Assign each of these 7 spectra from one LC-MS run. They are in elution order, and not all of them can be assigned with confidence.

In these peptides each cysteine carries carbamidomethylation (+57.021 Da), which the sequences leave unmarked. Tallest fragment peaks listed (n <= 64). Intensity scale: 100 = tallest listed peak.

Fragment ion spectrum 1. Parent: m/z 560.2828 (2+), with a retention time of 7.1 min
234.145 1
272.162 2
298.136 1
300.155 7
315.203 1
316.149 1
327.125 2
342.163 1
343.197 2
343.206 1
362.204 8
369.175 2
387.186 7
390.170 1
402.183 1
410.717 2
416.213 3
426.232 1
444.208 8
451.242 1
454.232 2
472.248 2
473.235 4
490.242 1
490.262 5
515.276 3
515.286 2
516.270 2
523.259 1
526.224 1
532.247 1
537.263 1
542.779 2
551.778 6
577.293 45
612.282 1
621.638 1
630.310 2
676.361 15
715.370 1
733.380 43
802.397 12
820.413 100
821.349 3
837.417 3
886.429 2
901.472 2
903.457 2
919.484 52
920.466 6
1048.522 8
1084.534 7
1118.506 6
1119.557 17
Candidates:
1. AEVSGVSQGASK, 0.99
Modifications: none
Share of listed intensity explained: 86%
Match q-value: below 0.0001
Taxon: Akkermansia muciniphila
Measured neutral mass: 1118.551 Da
Assignments:
234.145 1 y2
272.162 2 a3
298.136 1 n/a
300.155 7 b3
315.203 1 n/a
316.149 1 internal-EVS
327.125 2 n/a
342.163 1 n/a
343.197 2 internal-VSGV
343.206 1 n/a
362.204 8 y4
369.175 2 b4-H2O
387.186 7 b4
390.170 1 n/a
402.183 1 n/a
410.717 2 y9++
416.213 3 a5
426.232 1 n/a
444.208 8 b5
451.242 1 y10-H2O++
454.232 2 n/a
472.248 2 y5-H2O
473.235 4 y5-NH3
490.242 1 n/a
490.262 5 y5
515.276 3 n/a
515.286 2 n/a
516.270 2 n/a
523.259 1 n/a
526.224 1 n/a
532.247 1 n/a
537.263 1 n/a
542.779 2 n/a
551.778 6 precursor-NH3++
577.293 45 y6
612.282 1 n/a
621.638 1 n/a
630.310 2 b7
676.361 15 y7
715.370 1 y8-H2O
733.380 43 y8
802.397 12 y9-H2O
820.413 100 y9
821.349 3 n/a
837.417 3 n/a
886.429 2 b10
901.472 2 y10-H2O
903.457 2 n/a
919.484 52 y10
920.466 6 n/a
1048.522 8 y11
1084.534 7 n/a
1118.506 6 n/a
1119.557 17 precursor

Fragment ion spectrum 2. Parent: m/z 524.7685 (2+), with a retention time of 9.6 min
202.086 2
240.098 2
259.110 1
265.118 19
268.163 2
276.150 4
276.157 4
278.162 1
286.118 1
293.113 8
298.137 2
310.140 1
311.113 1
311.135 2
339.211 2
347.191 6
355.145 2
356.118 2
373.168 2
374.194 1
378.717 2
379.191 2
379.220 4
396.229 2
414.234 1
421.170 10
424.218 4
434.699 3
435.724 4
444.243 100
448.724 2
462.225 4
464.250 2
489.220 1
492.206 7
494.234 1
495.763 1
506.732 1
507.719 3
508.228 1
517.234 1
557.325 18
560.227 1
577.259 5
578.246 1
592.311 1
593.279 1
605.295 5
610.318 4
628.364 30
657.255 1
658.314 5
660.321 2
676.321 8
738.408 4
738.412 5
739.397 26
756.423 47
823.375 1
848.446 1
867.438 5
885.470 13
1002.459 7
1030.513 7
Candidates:
1. YEQAIPAEK, 0.99
Modifications: none
Share of listed intensity explained: 72%
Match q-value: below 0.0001
Taxon: Akkermansia muciniphila
Measured neutral mass: 1047.522 Da
Assignments:
202.086 2 n/a
240.098 2 n/a
259.110 1 n/a
265.118 19 a2
268.163 2 n/a
276.150 4 n/a
276.157 4 y2
278.162 1 n/a
286.118 1 n/a
293.113 8 b2
298.137 2 internal-PAE
310.140 1 n/a
311.113 1 n/a
311.135 2 n/a
339.211 2 n/a
347.191 6 y3
355.145 2 n/a
356.118 2 n/a
373.168 2 n/a
374.194 1 n/a
378.717 2 y7++
379.191 2 n/a
379.220 4 n/a
396.229 2 n/a
414.234 1 n/a
421.170 10 b3
424.218 4 n/a
434.699 3 n/a
435.724 4 n/a
444.243 100 y4
448.724 2 n/a
462.225 4 n/a
464.250 2 n/a
489.220 1 n/a
492.206 7 b4
494.234 1 n/a
495.763 1 n/a
506.732 1 n/a
507.719 3 n/a
508.228 1 n/a
517.234 1 n/a
557.325 18 y5
560.227 1 n/a
577.259 5 n/a
578.246 1 n/a
592.311 1 n/a
593.279 1 n/a
605.295 5 b5
610.318 4 n/a
628.364 30 y6
657.255 1 n/a
658.314 5 n/a
660.321 2 n/a
676.321 8 n/a
738.408 4 n/a
738.412 5 y7-H2O
739.397 26 y7-NH3
756.423 47 y7
823.375 1 n/a
848.446 1 n/a
867.438 5 n/a
885.470 13 y8
1002.459 7 n/a
1030.513 7 n/a

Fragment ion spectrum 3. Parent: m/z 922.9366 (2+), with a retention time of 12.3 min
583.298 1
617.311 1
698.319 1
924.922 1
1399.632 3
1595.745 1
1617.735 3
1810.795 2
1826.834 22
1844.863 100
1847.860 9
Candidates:
1. QVAFHDTDASGVAHFSR, 0.90
Modifications: none
Share of listed intensity explained: 76%
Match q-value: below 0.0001
Taxon: Akkermansia muciniphila
Measured neutral mass: 1843.859 Da
Assignments:
583.298 1 b5
617.311 1 y5
698.319 1 b6
924.922 1 n/a
1399.632 3 y13
1595.745 1 n/a
1617.735 3 y15
1810.795 2 n/a
1826.834 22 n/a
1844.863 100 precursor
1847.860 9 n/a

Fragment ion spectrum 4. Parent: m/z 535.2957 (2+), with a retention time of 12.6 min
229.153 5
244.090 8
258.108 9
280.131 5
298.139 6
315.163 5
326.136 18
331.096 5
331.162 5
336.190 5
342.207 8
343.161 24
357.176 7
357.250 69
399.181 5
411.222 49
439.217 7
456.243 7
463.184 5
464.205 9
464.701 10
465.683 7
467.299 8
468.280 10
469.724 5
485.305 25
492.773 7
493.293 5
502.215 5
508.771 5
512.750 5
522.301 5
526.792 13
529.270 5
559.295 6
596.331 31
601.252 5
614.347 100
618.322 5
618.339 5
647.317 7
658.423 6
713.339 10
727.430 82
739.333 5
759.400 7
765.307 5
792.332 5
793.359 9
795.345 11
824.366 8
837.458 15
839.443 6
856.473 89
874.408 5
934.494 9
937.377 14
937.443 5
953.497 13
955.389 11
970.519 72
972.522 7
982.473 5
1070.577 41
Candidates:
1. VNELEQPLK, 0.99
Modifications: none
Share of listed intensity explained: 62%
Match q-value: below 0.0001
Taxon: Akkermansia muciniphila
Measured neutral mass: 1068.577 Da
Assignments:
229.153 5 n/a
244.090 8 internal-NE
258.108 9 internal-EQ
280.131 5 n/a
298.139 6 n/a
315.163 5 a3
326.136 18 b3-NH3
331.096 5 n/a
331.162 5 n/a
336.190 5 n/a
342.207 8 n/a
343.161 24 b3
357.176 7 internal-NEL
357.250 69 y3
399.181 5 n/a
411.222 49 n/a
439.217 7 b4-NH3
456.243 7 b4
463.184 5 n/a
464.205 9 n/a
464.701 10 n/a
465.683 7 n/a
467.299 8 n/a
468.280 10 y4-NH3
469.724 5 n/a
485.305 25 y4
492.773 7 n/a
493.293 5 n/a
502.215 5 n/a
508.771 5 n/a
512.750 5 n/a
522.301 5 n/a
526.792 13 n/a
529.270 5 n/a
559.295 6 n/a
596.331 31 y5-H2O
601.252 5 n/a
614.347 100 y5
618.322 5 n/a
618.339 5 n/a
647.317 7 n/a
658.423 6 n/a
713.339 10 b6
727.430 82 y6
739.333 5 n/a
759.400 7 n/a
765.307 5 n/a
792.332 5 n/a
793.359 9 b7-NH3
795.345 11 n/a
824.366 8 n/a
837.458 15 n/a
839.443 6 y7-NH3
856.473 89 y7
874.408 5 n/a
934.494 9 n/a
937.377 14 n/a
937.443 5 n/a
953.497 13 y8-NH3
955.389 11 n/a
970.519 72 y8
972.522 7 n/a
982.473 5 n/a
1070.577 41 n/a

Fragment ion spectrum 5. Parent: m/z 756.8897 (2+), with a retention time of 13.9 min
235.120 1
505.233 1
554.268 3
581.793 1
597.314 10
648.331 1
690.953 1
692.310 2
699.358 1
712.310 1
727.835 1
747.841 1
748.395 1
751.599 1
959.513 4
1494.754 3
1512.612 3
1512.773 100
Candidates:
1. YGVPHPTLVTESGR, 0.60
Measured neutral mass: 1511.765 Da
Assignments:
235.120 1 n/a
505.233 1 n/a
554.268 3 b5
581.793 1 n/a
597.314 10 y11++
648.331 1 y6
690.953 1 n/a
692.310 2 n/a
699.358 1 n/a
712.310 1 n/a
727.835 1 n/a
747.841 1 n/a
748.395 1 precursor-NH3++
751.599 1 n/a
959.513 4 y9
1494.754 3 n/a
1512.612 3 n/a
1512.773 100 precursor

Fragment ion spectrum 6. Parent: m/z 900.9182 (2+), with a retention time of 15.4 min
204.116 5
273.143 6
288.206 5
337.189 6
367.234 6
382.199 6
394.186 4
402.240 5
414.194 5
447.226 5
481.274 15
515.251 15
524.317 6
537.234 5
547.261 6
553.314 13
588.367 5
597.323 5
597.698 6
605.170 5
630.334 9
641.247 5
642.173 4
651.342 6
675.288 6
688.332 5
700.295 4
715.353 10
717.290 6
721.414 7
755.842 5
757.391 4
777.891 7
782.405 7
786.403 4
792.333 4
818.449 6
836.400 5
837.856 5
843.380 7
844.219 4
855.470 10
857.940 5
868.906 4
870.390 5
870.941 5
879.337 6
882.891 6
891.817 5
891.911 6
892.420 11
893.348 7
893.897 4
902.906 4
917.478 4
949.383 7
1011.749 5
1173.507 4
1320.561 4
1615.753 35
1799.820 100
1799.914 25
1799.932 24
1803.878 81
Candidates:
1. NAPVVAETASWCPENR, 0.90
Modifications: only the fixed ones
Share of listed intensity explained: 16%
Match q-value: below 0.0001
Taxon: Akkermansia muciniphila
Measured neutral mass: 1799.822 Da
Assignments:
204.116 5 n/a
273.143 6 n/a
288.206 5 n/a
337.189 6 n/a
367.234 6 n/a
382.199 6 n/a
394.186 4 n/a
402.240 5 n/a
414.194 5 n/a
447.226 5 n/a
481.274 15 b5
515.251 15 y4
524.317 6 n/a
537.234 5 n/a
547.261 6 n/a
553.314 13 n/a
588.367 5 n/a
597.323 5 n/a
597.698 6 n/a
605.170 5 n/a
630.334 9 n/a
641.247 5 n/a
642.173 4 n/a
651.342 6 n/a
675.288 6 y5
688.332 5 n/a
700.295 4 n/a
715.353 10 n/a
717.290 6 n/a
721.414 7 n/a
755.842 5 n/a
757.391 4 n/a
777.891 7 n/a
782.405 7 b8
786.403 4 n/a
792.333 4 n/a
818.449 6 n/a
836.400 5 n/a
837.856 5 n/a
843.380 7 n/a
844.219 4 n/a
855.470 10 n/a
857.940 5 n/a
868.906 4 n/a
870.390 5 n/a
870.941 5 n/a
879.337 6 n/a
882.891 6 n/a
891.817 5 n/a
891.911 6 precursor-H2O++
892.420 11 precursor-H2O++ 13C
893.348 7 n/a
893.897 4 n/a
902.906 4 n/a
917.478 4 n/a
949.383 7 n/a
1011.749 5 n/a
1173.507 4 n/a
1320.561 4 y11
1615.753 35 y14
1799.820 100 n/a
1799.914 25 n/a
1799.932 24 n/a
1803.878 81 n/a

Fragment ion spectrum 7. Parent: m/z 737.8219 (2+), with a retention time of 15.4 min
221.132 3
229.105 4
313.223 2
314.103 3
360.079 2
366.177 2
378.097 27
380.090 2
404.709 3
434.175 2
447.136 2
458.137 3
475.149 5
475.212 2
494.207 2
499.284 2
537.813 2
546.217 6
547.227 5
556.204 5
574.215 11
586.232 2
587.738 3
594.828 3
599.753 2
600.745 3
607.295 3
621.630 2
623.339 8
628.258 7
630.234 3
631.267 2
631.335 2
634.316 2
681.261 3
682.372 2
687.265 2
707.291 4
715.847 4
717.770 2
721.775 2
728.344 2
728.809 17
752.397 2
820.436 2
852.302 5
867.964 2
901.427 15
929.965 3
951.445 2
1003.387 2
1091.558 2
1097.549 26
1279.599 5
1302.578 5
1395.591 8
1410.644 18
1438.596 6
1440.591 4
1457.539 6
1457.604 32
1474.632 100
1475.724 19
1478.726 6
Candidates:
1. M[+15.9949]DDPVYDYELAK, 0.90
Modifications: oxidation on M1
Share of listed intensity explained: 46%
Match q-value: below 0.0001
Taxon: Akkermansia muciniphila
Measured neutral mass: 1473.629 Da
Assignments:
221.132 3 n/a
229.105 4 n/a
313.223 2 y3-H2O
314.103 3 n/a
360.079 2 n/a
366.177 2 n/a
378.097 27 b3
380.090 2 n/a
404.709 3 n/a
434.175 2 n/a
447.136 2 n/a
458.137 3 n/a
475.149 5 b4
475.212 2 n/a
494.207 2 n/a
499.284 2 n/a
537.813 2 n/a
546.217 6 n/a
547.227 5 n/a
556.204 5 b5-H2O
574.215 11 b5
586.232 2 n/a
587.738 3 n/a
594.828 3 n/a
599.753 2 n/a
600.745 3 n/a
607.295 3 n/a
621.630 2 n/a
623.339 8 y5
628.258 7 n/a
630.234 3 n/a
631.267 2 n/a
631.335 2 n/a
634.316 2 n/a
681.261 3 n/a
682.372 2 n/a
687.265 2 n/a
707.291 4 n/a
715.847 4 n/a
717.770 2 n/a
721.775 2 n/a
728.344 2 n/a
728.809 17 n/a
752.397 2 n/a
820.436 2 n/a
852.302 5 b7
867.964 2 n/a
901.427 15 y7
929.965 3 n/a
951.445 2 n/a
1003.387 2 n/a
1091.558 2 n/a
1097.549 26 y9
1279.599 5 n/a
1302.578 5 n/a
1395.591 8 n/a
1410.644 18 n/a
1438.596 6 n/a
1440.591 4 n/a
1457.539 6 n/a
1457.604 32 n/a
1474.632 100 precursor
1475.724 19 n/a
1478.726 6 n/a

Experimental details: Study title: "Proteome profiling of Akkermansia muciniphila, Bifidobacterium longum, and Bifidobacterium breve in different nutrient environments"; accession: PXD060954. The sample derives from Akkermansia muciniphila ATCC BAA-835. The sample: strain: ATCC BAA-835; treatment: monoculture; medium: BHI base medium; material: cell pellet; time: 24 h. The peptides come from proteins digested with trypsin. Which instrument? timsTOF Pro.